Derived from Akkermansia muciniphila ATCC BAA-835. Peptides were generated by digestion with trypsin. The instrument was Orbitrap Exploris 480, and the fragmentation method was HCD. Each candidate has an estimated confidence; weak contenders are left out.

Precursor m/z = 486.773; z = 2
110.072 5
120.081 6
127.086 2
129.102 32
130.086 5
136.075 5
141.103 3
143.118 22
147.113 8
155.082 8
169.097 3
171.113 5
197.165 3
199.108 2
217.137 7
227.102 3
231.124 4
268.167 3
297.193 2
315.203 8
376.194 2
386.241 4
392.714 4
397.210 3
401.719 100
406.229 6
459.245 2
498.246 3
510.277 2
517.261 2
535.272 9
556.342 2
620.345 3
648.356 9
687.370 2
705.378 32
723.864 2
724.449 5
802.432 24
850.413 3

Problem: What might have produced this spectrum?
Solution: GIPGIEGTTK - confident

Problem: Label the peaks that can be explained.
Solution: internal-PG-CO (127.09), y1-H2O (129.10), y1-NH3 (130.09), a2 (143.12), y1 (147.11), internal-PG (155.08), b2 (171.11), b3 (268.17), y8-H2O 2+ (392.71), internal-PGIE (397.21), y8 2+ (401.72), y4 (406.23), y5-H2O (517.26), y5 (535.27), y6 (648.36), y7-H2O (687.37), y7 (705.38), y8 (802.43)